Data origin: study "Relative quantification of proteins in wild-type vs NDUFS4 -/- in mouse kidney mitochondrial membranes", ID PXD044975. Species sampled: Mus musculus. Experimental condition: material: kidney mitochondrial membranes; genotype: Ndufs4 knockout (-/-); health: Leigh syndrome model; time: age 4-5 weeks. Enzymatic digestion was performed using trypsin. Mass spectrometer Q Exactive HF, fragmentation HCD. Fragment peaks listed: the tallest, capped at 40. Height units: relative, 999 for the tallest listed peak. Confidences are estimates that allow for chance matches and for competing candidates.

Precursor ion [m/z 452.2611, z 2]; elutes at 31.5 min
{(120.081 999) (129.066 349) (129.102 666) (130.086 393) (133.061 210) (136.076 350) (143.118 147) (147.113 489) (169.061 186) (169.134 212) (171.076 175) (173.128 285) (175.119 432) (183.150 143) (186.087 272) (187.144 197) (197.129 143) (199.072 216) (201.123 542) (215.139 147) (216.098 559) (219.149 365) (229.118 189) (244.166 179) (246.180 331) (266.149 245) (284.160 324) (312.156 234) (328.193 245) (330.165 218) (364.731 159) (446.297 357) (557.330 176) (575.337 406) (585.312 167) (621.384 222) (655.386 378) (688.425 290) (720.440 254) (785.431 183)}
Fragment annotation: {"147.113": "y1", "246.180": "y2", "446.297": "y4", "575.337": "y5", "688.425": "y6", "216.098": "b2", "129.102": "y1-H2O", "130.086": "y1-NH3", "215.139": "y4-NH3^2+", "557.330": "y5-H2O", "785.431": "y7-NH3", "199.072": "b2-NH3", "312.156": "b3-NH3", "330.165": "int IES"}
Ranked matches:
#1 TNIESLVK (secure, 99%)
Calculated mass: 902.5073 Da
Explained intensity: 39%
Backbone bonds with an ion: 5 of 7
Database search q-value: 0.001
Species: Mus musculus
Residues the ladder does not order: T1-N2, S5-L6